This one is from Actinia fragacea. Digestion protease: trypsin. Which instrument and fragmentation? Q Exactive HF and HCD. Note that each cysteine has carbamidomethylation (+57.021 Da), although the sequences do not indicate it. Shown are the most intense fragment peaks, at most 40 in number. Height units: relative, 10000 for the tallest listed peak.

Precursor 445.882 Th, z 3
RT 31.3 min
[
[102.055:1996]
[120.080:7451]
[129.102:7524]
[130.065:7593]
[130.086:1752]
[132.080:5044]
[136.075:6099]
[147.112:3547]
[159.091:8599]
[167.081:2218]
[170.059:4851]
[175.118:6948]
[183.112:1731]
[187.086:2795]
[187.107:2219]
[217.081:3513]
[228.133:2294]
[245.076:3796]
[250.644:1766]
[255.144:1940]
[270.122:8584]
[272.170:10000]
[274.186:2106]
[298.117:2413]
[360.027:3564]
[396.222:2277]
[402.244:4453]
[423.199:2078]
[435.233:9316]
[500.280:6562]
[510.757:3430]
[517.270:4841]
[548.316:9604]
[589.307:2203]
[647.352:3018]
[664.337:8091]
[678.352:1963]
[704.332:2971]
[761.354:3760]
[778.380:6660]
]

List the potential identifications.
1. EWNDDKLYPR	0.99

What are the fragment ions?
102.055 (a1), 136.075 (imm(Y)), 159.091 (imm(W)), 175.118 (y1), 255.144 (y2-NH3), 272.170 (y2), 298.117 (b2-H2O), 396.222 (y6²⁺), 435.233 (y3), 510.757 (y8²⁺), 548.316 (y4)